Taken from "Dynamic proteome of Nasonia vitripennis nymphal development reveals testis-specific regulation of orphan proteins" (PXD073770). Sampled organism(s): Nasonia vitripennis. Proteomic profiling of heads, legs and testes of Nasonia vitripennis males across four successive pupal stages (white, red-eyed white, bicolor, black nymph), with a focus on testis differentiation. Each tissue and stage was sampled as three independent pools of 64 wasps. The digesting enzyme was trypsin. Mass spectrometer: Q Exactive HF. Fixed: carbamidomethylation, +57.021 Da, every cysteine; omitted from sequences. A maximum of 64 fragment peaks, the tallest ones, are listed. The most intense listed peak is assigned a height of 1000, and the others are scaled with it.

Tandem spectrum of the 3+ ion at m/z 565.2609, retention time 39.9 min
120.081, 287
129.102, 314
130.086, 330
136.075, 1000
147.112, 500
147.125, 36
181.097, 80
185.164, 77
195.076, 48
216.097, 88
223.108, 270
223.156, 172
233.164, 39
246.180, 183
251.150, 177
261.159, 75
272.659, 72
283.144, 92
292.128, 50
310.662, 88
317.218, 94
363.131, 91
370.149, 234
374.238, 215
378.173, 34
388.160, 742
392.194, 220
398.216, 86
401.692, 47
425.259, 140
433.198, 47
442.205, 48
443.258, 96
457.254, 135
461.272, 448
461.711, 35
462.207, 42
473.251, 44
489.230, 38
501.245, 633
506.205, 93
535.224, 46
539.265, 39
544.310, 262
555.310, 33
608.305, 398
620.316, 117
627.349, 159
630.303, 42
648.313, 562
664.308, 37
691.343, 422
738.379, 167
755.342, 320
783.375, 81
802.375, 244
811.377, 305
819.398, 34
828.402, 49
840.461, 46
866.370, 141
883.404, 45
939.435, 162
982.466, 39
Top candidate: SYHIFYQM[Oxidation]M[Oxidation]SGAVK - 0.99
Formula: C76H112N18O22S2; Theoretical neutral mass: 1692.7640 Da; Error: -1.8 ppm; Backbone bonds with an ion: 11 of 13; Neutral mass: 1692.761 Da; Order taken from the database: S1-H3
What each peak is: 136.08 -> imm(Y); 388.16 -> b3; 501.25 -> b4; 648.31 -> b5; 147.11 -> y1; 461.27 -> y5; 691.34 -> y7-CH4SO; 608.31 -> y6; 130.09 -> y1-NH3; 755.34 -> y7; 129.10 -> y1-H2O; 811.38 -> b6; 120.08 -> imm(F); 223.11 -> a2; 544.31 -> y6-CH4SO; 370.15 -> b3-H2O; 374.24 -> y4; 246.18 -> y2; 251.15 -> int. HI; 223.16 -> int. HI-CO; 939.44 -> b7; 866.37 -> y8-NH3; 620.32 -> a5; 443.26 -> y5-H2O; 317.22 -> y3; 363.13 -> int. M[Oxidation]SGA; 216.10 -> int. SGA; 398.22 -> int. HIF; 261.16 -> int. IF; 292.13 -> int. YQ; 442.21 -> y8++; 433.20 -> y8-H2O++; 535.22 -> b8-NH3++; 883.40 -> y8; 473.25 -> a4; 630.30 -> b5-H2O; 982.47 -> y9-CH4SO; 233.16 -> int. IF-CO; 461.71 -> b7-NH3++; 819.40 -> y8-CH4SO; 378.17 -> y7++